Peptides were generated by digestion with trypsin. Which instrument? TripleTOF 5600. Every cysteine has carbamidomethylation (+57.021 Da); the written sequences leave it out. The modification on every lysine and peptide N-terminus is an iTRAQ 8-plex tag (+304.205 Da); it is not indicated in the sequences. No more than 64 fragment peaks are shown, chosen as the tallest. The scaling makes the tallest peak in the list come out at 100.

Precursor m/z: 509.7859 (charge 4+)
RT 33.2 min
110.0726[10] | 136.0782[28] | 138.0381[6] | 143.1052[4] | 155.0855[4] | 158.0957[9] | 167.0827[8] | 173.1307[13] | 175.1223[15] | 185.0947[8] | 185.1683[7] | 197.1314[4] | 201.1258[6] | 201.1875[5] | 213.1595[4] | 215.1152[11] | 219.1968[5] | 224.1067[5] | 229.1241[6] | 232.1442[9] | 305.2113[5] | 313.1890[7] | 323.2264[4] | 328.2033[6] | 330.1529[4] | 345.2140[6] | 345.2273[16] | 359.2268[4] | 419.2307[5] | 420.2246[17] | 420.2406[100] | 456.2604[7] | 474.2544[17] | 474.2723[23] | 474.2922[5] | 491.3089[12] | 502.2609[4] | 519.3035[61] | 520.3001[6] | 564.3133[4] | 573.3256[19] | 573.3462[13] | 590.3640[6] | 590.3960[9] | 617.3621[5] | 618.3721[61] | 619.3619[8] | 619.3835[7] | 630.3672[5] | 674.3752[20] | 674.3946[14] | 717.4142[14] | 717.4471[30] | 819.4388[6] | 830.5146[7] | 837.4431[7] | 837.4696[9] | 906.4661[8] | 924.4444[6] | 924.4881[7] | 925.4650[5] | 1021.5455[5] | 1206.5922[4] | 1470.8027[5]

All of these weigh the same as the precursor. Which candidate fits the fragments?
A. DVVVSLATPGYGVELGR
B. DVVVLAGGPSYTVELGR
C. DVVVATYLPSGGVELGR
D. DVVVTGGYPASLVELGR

Option B, DVVVLAGGPSYTVELGR.

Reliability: 99%
Matched peaks: 136.0782 [imm. Y] | 173.1307 [internal TV-CO] | 175.1223 [y1] | 201.1258 [internal TV] | 213.1595 [internal VL] | 215.1152 [y2-NH3] | 229.1241 [y4-NH3 2+] | 232.1442 [y2] | 305.2113 [cleaved tag] | 328.2033 [y3-NH3] | 345.2273 [y3] | 419.2307 [y7 2+] | 420.2406 [b1] | 456.2604 [y4-H2O] | 474.2723 [y4] | 491.3089 [a2] | 502.2609 [y9-H2O 2+] | 519.3035 [b2] | 573.3256 [y5] | 618.3721 [b3] | 674.3752 [y6] | 717.4471 [b4] | 819.4388 [y7-H2O] | 830.5146 [b5] | 837.4431 [y7] | 906.4661 [y8-H2O] | 924.4881 [y8] | 1021.5455 [y9] | 1206.5922 [y12]